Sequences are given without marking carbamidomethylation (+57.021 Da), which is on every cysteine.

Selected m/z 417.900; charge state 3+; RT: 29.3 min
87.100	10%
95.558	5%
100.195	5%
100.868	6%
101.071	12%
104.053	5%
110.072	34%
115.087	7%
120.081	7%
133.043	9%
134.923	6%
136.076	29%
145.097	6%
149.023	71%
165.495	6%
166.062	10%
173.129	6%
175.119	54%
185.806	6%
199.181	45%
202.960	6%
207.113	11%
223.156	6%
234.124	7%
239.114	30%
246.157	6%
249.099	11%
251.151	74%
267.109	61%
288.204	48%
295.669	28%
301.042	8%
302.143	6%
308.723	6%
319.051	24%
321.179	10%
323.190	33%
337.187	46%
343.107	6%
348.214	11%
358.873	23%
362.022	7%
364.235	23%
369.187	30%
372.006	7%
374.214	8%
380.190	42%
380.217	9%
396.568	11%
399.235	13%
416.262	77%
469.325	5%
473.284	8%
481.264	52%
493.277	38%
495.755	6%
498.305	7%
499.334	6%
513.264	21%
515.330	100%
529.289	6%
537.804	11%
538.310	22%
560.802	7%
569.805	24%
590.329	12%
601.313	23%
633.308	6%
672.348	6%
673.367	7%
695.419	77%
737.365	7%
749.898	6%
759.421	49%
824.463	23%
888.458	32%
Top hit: ILHEPM[+15.9949]VQLR
How sure: 99%
Theoretical neutral mass: 1250.6805 Da | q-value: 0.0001 | Protein: Glutamyl-tRNA reductase (hemA, P28463) | Taxon: Synechocystis sp.
Interpreted peaks:
ion	m/z
y1	175.119
y2	288.204
y3	416.262
y4	515.330
y6	759.421
y6^2	380.217
y7	888.458
y8^2	513.264
y9^2	569.805
b3	364.235
b4	493.277
b5	590.329
b5^2	295.669
b6	737.365
b6^2	369.187
y3-NH3	399.235
y4-NH3	498.305
y6-CH4SO	695.419
y6-CH4SO^2	348.214
y7-CH4SO	824.463
y8-CH4SO^2	481.264
y9-CH4SO^2	537.804
y9-H2O^2	560.802
b6-CH4SO	673.367
a2	199.181
parent-CH4SO^3	396.568
int(LH-CO)	223.156
int(HE-CO)	239.114
int(HE-H2O)	249.099
int(LH)	251.151
int(HE)	267.109
int(LHE)	380.190
immonium Q	101.071
immonium M	104.053
immonium H	110.072

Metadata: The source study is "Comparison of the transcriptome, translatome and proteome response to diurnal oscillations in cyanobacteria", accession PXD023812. The biological source of the sample is Synechocystis sp. PCC 6803 substr. GT-I. The study asks why oscillating transcription under day-night cycles does not translate into oscillating protein levels in cyanobacteria. Synechocystis sp. PCC 6803 was grown in a turbidostat photobioreactor under an artificial sinusoidal day-night light regime and sampled at five diurnal time points in duplicate. The runs are the shotgun proteomics layer of a transcriptome, translatome and proteome comparison. Protease used: trypsin. The fragmentation method was HCD, and the measurements were made on Q Exactive HF.